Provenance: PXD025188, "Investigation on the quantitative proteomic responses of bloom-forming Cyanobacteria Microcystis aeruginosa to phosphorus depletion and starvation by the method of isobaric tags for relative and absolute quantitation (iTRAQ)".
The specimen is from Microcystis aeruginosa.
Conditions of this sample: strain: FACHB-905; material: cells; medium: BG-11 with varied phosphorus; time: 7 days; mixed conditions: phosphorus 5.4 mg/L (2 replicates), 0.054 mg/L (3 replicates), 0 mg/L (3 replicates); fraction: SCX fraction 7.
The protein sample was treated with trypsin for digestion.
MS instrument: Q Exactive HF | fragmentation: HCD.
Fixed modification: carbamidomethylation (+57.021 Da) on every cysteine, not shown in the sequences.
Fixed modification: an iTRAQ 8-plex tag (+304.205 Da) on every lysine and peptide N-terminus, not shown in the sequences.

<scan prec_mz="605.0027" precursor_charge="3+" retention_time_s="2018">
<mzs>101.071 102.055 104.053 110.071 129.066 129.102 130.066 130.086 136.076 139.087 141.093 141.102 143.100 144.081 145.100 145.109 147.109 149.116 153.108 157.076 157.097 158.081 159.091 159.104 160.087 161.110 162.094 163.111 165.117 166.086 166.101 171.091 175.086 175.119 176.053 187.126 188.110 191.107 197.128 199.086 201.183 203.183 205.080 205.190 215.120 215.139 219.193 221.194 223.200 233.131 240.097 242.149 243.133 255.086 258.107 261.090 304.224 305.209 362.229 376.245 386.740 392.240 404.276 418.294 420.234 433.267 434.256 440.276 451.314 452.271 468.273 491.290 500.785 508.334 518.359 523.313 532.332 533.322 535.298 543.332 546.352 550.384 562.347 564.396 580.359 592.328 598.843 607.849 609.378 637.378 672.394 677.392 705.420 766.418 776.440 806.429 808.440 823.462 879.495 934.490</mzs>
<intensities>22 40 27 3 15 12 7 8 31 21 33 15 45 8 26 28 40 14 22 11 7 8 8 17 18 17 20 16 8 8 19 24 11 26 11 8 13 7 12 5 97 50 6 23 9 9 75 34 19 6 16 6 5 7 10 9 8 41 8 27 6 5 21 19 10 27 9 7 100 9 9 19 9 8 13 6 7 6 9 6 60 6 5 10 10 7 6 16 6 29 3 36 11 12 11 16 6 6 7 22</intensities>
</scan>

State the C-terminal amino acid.
Lysine, written K.

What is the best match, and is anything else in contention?
1) AGLMEQLEGEK (confidence 99%)

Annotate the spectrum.
ion	m/z
immonium Q	101.07
immonium E	102.06
immonium M	104.05
cleaved tag	305.21
b_1	376.25
b_2	433.27
y_1	451.31
a_3	518.36
b_3	546.35
y_2-H2O	562.35
y_2	580.36
y_3	637.38
b_4	677.39
y_4	766.42
b_5	806.43
y_5	879.50
b_6	934.49